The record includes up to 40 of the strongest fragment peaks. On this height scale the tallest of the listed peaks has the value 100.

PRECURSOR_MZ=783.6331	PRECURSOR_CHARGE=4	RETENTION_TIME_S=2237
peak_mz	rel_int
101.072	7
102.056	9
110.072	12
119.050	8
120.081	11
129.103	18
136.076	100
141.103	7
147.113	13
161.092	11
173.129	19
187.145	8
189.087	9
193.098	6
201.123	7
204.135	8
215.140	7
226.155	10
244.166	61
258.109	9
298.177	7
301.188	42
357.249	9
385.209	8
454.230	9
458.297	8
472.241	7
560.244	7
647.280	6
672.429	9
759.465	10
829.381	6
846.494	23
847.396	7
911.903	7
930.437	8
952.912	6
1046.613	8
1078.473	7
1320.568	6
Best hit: none found

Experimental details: Species of origin: Equus caballus. Sample conditions: material: synovial fluid; extract: native (no depletion). Peptides were generated by digestion with trypsin. MS used: Q Exactive.